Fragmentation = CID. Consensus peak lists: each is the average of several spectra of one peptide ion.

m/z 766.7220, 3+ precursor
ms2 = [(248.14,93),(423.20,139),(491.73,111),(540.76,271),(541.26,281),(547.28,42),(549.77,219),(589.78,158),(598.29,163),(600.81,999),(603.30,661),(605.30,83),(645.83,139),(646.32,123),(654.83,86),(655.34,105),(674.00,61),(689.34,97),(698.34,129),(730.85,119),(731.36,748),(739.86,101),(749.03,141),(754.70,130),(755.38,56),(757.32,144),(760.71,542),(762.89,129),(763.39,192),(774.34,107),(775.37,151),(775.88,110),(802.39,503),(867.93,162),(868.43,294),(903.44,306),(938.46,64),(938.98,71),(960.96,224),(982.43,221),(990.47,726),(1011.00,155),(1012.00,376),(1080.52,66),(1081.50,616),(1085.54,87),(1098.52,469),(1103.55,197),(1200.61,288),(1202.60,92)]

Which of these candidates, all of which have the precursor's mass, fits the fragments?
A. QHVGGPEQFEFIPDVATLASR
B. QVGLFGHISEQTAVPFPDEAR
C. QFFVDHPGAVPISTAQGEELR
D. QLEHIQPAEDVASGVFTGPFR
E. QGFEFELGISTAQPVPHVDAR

Select C (QFFVDHPGAVPISTAQGEELR). Match counts for b and y ions: 2 for A, 1 for B, 19 for C, 2 for D and 1 for E.

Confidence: 0.99
Peak labels: 248.14 [a2]; 423.20 [b3]; 540.76 [b10-H2O 2+]; 541.26 [b10-H2O 2+ iso1]; 549.77 [b10 2+]; 589.78 [b11-NH3 2+]; 598.29 [b11 2+]; 600.81 [y11 2+]; 603.30 [y5]; 645.83 [b12-H2O 2+]; 646.32 [b12-NH3 2+]; 654.83 [b12 2+]; 655.34 [b12 2+ iso1]; 689.34 [b13-H2O 2+]; 698.34 [b13 2+]; 731.36 [y6]; 739.86 [b14-H2O 2+]; 757.32 [b6-NH3]; 760.71 [precursor-H2O 3+]; 762.89 [y15 2+]; 763.39 [y15 2+ iso1]; 774.34 [b6]; 775.88 [b15-NH3 2+]; 802.39 [y7]; 867.93 [b17-H2O 2+]; 868.43 [b17-H2O 2+ iso1]; 903.44 [y8]; 938.46 [y18 2+]; 938.98 [y18 2+ iso1]; 982.43 [b9-NH3]; 990.47 [y9]; 1012.00 [y19 2+]; 1080.52 [b10-H2O]; 1081.50 [b10-NH3]; 1085.54 [y20 2+]; 1098.52 [b10]; 1103.55 [y10]; 1200.61 [y11]